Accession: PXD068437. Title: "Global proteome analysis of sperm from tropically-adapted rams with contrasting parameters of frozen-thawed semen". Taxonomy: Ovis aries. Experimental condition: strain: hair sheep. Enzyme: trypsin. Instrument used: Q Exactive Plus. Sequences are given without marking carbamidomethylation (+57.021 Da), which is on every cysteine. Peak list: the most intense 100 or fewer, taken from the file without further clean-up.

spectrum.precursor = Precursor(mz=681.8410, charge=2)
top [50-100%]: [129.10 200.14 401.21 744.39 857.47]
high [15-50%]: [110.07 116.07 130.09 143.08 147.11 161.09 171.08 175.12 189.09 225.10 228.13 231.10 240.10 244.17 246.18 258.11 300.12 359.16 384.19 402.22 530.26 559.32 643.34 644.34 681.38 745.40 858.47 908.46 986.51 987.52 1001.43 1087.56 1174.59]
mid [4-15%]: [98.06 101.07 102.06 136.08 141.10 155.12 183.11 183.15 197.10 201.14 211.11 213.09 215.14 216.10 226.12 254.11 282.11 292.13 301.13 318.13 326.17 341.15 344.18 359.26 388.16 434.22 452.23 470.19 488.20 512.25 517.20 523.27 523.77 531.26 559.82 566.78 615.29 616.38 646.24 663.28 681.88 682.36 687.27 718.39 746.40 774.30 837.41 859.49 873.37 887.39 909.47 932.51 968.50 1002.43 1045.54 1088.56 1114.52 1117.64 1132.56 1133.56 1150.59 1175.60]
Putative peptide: STSTELTIEPER (confident)
Calculated mass: 1361.6674 Da | Explained intensity: 52% | Cleavages seen: 9 of 11 | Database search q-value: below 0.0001 | Residues whose order the peaks leave open: S1-T2, P10-E11
Matched peaks:
immonium E: 102.06
a2: 161.09
b2-18: 171.08
y1: 175.12
b2: 189.09
TE-18 internal: 213.09
LT internal: 215.14
TE internal: 231.10
b3-18: 258.11
STE-18 internal: 300.12
STE internal: 318.13
TEL-18 internal: 326.17
TEL internal: 344.18
b4-18: 359.16
y3-17: 384.19
y3: 401.21
y3 isotope: 402.22
b5-18: 488.20
y4-18: 512.25
y4: 530.26
y4 isotope: 531.26
y5: 643.34
y5 isotope: 644.34
y6: 744.39
y6 isotope: 745.40
y6 2nd isotope: 746.40
y7: 857.47
y7 isotope: 858.47
y8-18: 968.50
y8: 986.51
y8 isotope: 987.52
y9: 1087.56
y9 isotope: 1088.56
y10: 1174.59
y10 isotope: 1175.60